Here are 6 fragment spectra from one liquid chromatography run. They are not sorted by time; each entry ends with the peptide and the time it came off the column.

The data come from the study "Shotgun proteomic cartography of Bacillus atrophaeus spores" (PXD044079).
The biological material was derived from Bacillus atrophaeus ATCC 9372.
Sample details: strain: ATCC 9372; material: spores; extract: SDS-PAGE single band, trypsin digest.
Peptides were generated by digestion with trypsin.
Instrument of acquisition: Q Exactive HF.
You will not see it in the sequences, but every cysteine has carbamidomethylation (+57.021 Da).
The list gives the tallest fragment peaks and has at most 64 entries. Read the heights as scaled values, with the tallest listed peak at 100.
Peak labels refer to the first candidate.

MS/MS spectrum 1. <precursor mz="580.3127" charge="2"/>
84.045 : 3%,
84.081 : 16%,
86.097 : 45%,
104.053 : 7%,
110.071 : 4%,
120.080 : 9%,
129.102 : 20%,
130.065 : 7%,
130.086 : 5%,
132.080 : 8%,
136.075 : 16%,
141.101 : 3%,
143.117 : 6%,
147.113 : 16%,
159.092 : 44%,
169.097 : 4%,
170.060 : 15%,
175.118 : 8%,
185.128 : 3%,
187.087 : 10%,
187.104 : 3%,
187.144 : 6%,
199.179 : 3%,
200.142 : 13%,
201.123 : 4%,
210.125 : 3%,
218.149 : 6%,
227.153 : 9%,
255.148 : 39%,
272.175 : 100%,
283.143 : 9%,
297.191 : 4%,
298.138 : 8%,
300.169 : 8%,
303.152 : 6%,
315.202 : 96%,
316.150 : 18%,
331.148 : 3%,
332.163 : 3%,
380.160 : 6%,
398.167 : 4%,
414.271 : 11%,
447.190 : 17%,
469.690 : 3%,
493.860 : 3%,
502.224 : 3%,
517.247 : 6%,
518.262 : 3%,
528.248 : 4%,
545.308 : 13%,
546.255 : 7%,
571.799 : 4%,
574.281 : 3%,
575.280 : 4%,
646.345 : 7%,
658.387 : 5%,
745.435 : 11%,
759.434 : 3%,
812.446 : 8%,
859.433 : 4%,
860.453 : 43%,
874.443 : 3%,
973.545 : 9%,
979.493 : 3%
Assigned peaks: 147.113 [y1 +K], 218.149 [y2 +A], 315.202 [y3 +P], 414.271 [y4 +V], 545.308 [y5 +M], 658.387 [y6 +I], 745.435 [y7 +S], 860.453 [y8 +D], 973.545 [y9 +I], 300.169 [b2 +WI], 502.224 [b4 +DS], 129.102 [y1-H2O], 130.086 [y1-NH3], 201.123 [y2-NH3], 297.191 [y3-H2O], 272.175 [a2], 571.799 [precursor-NH3++], 141.101 [internal PA-CO], 169.097 [internal PA], 298.138 [internal IDS-H2O], 316.150 [internal IDS], 332.163 [internal SIM], 447.190 [internal DSIM], 84.081 [immonium K-NH3], 86.097 [immonium L/I], 104.053 [immonium M], 159.092 [immonium W]
Call: WIDSIMVPAK
Estimated probability: 99%
Retention time: 95.6 min

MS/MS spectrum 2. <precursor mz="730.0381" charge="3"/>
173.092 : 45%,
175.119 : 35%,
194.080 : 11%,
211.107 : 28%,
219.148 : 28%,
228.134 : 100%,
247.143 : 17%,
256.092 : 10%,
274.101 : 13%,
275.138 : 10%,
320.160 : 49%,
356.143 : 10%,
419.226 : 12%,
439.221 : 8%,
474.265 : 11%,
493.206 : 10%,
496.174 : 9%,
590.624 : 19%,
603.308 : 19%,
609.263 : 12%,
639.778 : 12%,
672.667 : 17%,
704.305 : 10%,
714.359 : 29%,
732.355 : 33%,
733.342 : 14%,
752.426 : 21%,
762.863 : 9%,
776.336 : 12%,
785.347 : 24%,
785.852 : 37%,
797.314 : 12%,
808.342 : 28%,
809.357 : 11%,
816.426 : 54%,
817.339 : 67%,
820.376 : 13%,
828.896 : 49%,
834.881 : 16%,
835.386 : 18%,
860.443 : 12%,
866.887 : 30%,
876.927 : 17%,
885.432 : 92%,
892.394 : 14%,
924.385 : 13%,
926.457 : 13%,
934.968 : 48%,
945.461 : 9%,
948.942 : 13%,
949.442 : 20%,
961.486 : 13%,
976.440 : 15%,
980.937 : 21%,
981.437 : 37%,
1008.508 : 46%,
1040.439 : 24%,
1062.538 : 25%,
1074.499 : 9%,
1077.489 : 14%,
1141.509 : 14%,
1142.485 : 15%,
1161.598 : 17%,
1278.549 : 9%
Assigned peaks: 175.119 [y1 +R], 474.265 [y4 +ALD], 603.308 [y5 +E], 732.355 [y6 +E], 860.443 [y7 +K], 961.486 [y8 +T], 1062.538 [y9 +T], 1161.598 [y10 +V], 714.359 [y12++ +HE], 828.896 [y14++ +ND], 885.432 [y15++ +L], 934.968 [y16++ +V], 1008.508 [y17++ +F], 672.667 [y17+++], 173.092 [b2 +TA], 320.160 [b3 +F], 419.226 [b4 +V], 762.863 [y13-H2O++], 820.376 [y14-NH3++], 876.927 [y15-NH3++], 926.457 [y16-NH3++], 496.174 [internal NDHE]
Call: TAFVLNDHEVTTKEEALDR
Estimated probability: 99%
Retention time: 66.8 min

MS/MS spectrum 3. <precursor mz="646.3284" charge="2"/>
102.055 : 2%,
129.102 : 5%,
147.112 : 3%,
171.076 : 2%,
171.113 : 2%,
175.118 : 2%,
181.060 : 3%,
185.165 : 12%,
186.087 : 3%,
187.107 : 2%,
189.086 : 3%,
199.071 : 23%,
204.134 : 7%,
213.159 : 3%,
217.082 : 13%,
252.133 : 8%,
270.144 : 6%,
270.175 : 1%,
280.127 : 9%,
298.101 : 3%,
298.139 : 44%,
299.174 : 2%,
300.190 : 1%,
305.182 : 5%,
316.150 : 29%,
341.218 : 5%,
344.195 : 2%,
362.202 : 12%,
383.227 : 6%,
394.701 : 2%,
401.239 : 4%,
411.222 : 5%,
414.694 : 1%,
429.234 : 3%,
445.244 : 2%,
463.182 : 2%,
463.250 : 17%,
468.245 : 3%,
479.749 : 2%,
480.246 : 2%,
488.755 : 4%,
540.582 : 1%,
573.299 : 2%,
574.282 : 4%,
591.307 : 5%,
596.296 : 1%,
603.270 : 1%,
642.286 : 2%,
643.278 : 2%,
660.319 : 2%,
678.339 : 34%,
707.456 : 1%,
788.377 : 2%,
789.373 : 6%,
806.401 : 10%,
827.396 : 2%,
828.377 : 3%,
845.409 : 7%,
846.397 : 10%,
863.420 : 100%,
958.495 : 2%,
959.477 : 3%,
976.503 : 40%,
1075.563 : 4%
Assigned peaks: 147.112 [y1 +K], 204.134 [y2 +G], 305.182 [y3 +T], 362.202 [y4 +G], 463.250 [y5 +T], 591.307 [y6 +Q], 678.339 [y7 +S], 806.401 [y8 +Q], 863.420 [y9 +G], 976.503 [y10 +I], 488.755 [y10++], 1075.563 [y11 +V], 217.082 [b2 +ES], 316.150 [b3 +V], 429.234 [b4 +I], 129.102 [y1-H2O], 187.107 [y2-NH3], 344.195 [y4-H2O], 445.244 [y5-H2O], 573.299 [y6-H2O], 574.282 [y6-NH3], 789.373 [y8-NH3], 394.701 [y8-H2O++], 845.409 [y9-H2O], 846.397 [y9-NH3], 958.495 [y10-H2O], 959.477 [y10-NH3], 479.749 [y10-H2O++], 480.246 [y10-NH3++], 199.071 [b2-H2O], 298.139 [b3-H2O], 411.222 [b4-H2O], 468.245 [b5-H2O], 596.296 [b6-H2O], 102.055 [a1], 189.086 [a2], 401.239 [a4], 171.113 [internal IG], 185.165 [internal VI-CO], 186.087 [internal GQ], 213.159 [internal VI], 300.190 [internal SVI]
Call: ESVIGQSQTGTGK
Estimated probability: 99%
Retention time: 30.1 min

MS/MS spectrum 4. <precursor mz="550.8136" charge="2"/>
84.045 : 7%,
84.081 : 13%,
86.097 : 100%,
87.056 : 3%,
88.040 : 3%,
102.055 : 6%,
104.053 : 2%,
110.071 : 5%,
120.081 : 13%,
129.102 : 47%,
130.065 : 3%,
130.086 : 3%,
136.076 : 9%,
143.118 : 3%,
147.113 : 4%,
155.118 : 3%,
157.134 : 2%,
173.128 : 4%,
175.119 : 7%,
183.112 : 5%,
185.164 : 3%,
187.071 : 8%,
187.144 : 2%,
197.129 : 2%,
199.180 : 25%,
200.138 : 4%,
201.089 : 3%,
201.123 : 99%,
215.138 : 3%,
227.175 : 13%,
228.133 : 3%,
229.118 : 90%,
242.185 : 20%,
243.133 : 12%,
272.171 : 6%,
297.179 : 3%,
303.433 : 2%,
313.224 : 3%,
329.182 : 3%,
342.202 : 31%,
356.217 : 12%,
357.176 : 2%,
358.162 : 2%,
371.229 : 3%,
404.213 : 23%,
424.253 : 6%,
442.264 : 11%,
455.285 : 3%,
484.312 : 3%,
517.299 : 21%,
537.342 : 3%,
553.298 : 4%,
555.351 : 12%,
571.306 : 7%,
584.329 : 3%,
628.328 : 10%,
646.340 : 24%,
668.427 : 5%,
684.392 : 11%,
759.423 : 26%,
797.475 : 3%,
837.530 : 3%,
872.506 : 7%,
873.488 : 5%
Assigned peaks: 404.213 [y4], 517.299 [y5 +L], 646.340 [y6 +E], 759.423 [y7 +L], 872.506 [y8 +L], 229.118 [b2 +DL], 342.202 [b3 +L], 455.285 [b4 +L], 584.329 [b5 +E], 187.071 [y2-H2O], 628.328 [y6-H2O], 88.040 [a1], 201.123 [a2], 199.180 [internal LL-CO], 200.138 [internal KA], 215.138 [internal LE-CO], 227.175 [internal LL], 242.185 [internal LK], 243.133 [internal LE], 313.224 [internal LKA], 329.182 [internal KAE], 356.217 [internal LLE], 371.229 [internal ELK], 442.264 [internal ELKA], 484.312 [internal LELK], 84.045 [immonium E-H2O], 84.081 [immonium K-NH3], 86.097 [immonium L/I], 102.055 [immonium E]
Call: DLLLELKAEG
Estimated probability: 99%
Retention time: 107.1 min

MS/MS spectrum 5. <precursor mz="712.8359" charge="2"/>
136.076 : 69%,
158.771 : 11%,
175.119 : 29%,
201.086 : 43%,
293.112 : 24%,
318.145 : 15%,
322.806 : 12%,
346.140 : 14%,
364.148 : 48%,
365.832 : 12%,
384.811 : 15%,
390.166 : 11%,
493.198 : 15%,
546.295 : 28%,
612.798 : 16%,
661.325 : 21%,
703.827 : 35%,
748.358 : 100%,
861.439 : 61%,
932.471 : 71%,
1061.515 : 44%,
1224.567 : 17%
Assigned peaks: 175.119 [y1 +R], 546.295 [y4 +DQK], 661.325 [y5 +D], 748.358 [y6 +S], 861.439 [y7 +L], 932.471 [y8 +A], 1061.515 [y9 +E], 1224.567 [y10 +Y], 612.798 [y10++], 201.086 [b2 +EA], 364.148 [b3 +Y], 493.198 [b4 +E], 346.140 [b3-H2O], 703.827 [precursor-H2O++], 293.112 [internal YE], 136.076 [immonium Y]
Call: EAYEALSDDQKR
Estimated probability: 99%
Retention time: 33.9 min

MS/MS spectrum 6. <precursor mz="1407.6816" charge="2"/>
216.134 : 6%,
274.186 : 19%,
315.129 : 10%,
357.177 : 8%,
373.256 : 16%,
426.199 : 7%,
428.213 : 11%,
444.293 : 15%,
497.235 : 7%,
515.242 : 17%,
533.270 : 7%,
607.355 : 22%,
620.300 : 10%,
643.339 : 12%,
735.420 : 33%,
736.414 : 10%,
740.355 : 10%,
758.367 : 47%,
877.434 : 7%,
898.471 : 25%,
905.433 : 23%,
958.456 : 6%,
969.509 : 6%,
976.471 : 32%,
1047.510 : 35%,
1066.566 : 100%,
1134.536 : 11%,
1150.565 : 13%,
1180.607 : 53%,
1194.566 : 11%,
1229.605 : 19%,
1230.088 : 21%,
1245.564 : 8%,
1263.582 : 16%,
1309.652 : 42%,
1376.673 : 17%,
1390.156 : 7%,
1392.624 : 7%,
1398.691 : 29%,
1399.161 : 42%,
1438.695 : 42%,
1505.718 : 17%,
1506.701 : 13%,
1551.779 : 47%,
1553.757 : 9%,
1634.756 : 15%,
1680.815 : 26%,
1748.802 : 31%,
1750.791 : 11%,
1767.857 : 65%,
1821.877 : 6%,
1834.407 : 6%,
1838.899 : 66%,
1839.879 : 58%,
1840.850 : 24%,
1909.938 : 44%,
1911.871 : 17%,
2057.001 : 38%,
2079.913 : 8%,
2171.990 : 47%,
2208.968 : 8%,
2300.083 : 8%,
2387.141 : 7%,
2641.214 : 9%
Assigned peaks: 274.186 [y2 +VR], 373.256 [y3 +V], 444.293 [y4 +A], 607.355 [y5 +Y], 735.420 [y6 +Q], 898.471 [y7 +Y], 969.509 [y8 +A], 1066.566 [y9 +P], 1180.607 [y10 +N], 1309.652 [y11 +E], 1438.695 [y12 +E], 1551.779 [y13 +L], 1680.815 [y14 +E], 1767.857 [y15 +S], 1838.899 [y16 +A], 1909.938 [y17 +A], 2057.001 [y18 +F], 2171.990 [y19 +D], 2300.083 [y20 +K], 1150.565 [y20++], 2387.141 [y21 +S], 1229.605 [y22++ +A], 357.177 [b4], 428.213 [b5 +A], 515.242 [b6 +S], 643.339 [b7 +K], 758.367 [b8 +D], 905.433 [b9 +F], 976.471 [b10 +A], 1047.510 [b11 +A], 1134.536 [b12 +S], 1263.582 [b13 +E], 1376.673 [b14 +L], 1505.718 [b15 +E], 1634.756 [b16 +E], 1748.802 [b17 +N], 2079.913 [b20 +PAY], 1821.877 [y16-NH3], 497.235 [b6-H2O], 740.355 [b8-H2O], 958.456 [b10-H2O], 1245.564 [b13-H2O], 877.434 [a9], 1398.691 [precursor-H2O++], 1399.161 [precursor-NH3++], 216.134 [internal SK]
Call: GALDASKDFAASELEENPAYQYAVVR
Estimated probability: 99%
Retention time: 108.6 min